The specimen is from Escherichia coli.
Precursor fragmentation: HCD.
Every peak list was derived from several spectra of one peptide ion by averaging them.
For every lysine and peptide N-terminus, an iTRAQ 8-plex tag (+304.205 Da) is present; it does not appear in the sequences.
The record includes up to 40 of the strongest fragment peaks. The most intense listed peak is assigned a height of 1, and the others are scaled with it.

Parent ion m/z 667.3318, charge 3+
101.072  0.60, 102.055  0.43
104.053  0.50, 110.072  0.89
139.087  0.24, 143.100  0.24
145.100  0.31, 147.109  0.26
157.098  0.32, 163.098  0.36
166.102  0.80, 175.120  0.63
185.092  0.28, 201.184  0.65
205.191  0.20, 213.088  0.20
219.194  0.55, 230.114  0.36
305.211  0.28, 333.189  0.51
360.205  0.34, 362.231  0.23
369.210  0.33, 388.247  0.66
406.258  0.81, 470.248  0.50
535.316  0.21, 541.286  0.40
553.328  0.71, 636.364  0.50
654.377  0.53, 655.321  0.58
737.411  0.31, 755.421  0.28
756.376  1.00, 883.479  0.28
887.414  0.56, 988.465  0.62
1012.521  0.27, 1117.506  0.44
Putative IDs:
1. TFTTQETMTNAHSAR, 99%
Modifications: only the fixed ones
Elemental formula: C76[13C]7H134N25[15N]O29S
Monoisotopic mass: 1998.9736 Da
Backbone bonds with an ion: 13 of 14
Source protein: Glucose-6-phosphate isomerase (pgi, P0A6T1)
Location: 209-223
Organism: Escherichia coli
Order not fixed by the main ion series: S13-A14
Peak identities:
Imm-Q: 101.072
Imm-E: 102.055
Imm-M: 104.053
Imm-H: 110.072
y1: 175.120
internal TQ: 230.114
tag ion: 305.211
y3: 333.189
b1: 406.258
y4: 470.248
b2-H2O: 535.316
y5: 541.286
b2: 553.328
b3-H2O: 636.364
b3: 654.377
y6: 655.321
b4-H2O: 737.411
b4: 755.421
y7: 756.376
b5: 883.479
y8: 887.414
y9: 988.465
b6: 1012.521
y10: 1117.506